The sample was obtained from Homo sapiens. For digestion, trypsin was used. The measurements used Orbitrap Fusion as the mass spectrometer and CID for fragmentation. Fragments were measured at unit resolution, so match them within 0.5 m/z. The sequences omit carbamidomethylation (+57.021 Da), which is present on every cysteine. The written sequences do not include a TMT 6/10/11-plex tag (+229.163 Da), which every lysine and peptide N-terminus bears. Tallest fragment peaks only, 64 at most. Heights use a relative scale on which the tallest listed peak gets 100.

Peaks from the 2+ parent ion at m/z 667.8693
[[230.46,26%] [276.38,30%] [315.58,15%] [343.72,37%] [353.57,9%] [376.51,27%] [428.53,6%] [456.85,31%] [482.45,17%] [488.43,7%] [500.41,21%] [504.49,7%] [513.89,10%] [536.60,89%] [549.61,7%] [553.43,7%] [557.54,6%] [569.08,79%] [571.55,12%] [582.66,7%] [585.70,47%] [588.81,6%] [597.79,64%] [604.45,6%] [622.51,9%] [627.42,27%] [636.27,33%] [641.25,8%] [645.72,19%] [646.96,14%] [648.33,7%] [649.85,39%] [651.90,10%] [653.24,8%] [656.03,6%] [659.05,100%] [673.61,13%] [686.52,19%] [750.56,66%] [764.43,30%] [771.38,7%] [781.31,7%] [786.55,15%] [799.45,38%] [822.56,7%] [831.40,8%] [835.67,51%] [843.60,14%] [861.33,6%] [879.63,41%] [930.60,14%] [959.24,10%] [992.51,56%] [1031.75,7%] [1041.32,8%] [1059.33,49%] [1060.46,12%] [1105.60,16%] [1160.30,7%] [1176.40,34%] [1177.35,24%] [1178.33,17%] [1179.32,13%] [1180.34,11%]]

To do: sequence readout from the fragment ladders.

The precursor at m/z 667.8693, charge 2+, has a neutral mass of 1333.724 Da.

y-ion ladder, read starting at the C-terminus, from H2O plus a proton (19.018):
y2 276.38: +257.36 = possibly A + W, or C(+57.02) + P, or E + Q, or R + T (order not shown)
y(n) 549.61: +273.23 = possibly C(+57.02) + L/I, or S + W (order not shown)
y(n) 822.56: +272.95 = possibly C(+57.02) + L/I, or S + W (order not shown)
y(n) 879.63: +57.07 = G
y(n) 992.51: +112.88 = L/I
Whole peptide (MH+) minus the last y ion: 342.22 = L/I with the terminal +229.16

The b series is read from the N-terminus and starts from a proton (1.007):
b(n) 673.61: +672.60 = residues left unassigned
b(n) 786.55: +112.94 = L/I
b(n) 843.60: +57.05 = G
b(n) 930.60: +87.00 = S
Step from the last b ion to MH+ less water: 386.12 = residues left unassigned

Given the precursor mass, the b ion at 673.61 and the y ion at 822.56 break bonds that are 160.43 apart: C(+57.02)
Given the precursor mass, the b ion at 930.60 and the y ion at 276.38 break bonds that are 128.76 apart: E

Combined: LLGCLGSE<gap 257.36>. These steps give only the mass of each gap. Mass does not tell L from I, so L stands for either.

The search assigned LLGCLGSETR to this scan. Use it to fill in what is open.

The gap of 257.36 is TR, calculated 257.149.
Peptide mass: 1333.723 Da (calculated).

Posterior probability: 99%
Peak annotations:
mz,ion
276.38,y2
315.58,a1
428.53,a2
549.61,y5
645.72,a4
659.05,prec-18(2+)
673.61,b4
786.55,b5
822.56,y7
843.60,b6
879.63,y8
930.60,b7
992.51,y9
1031.75,a8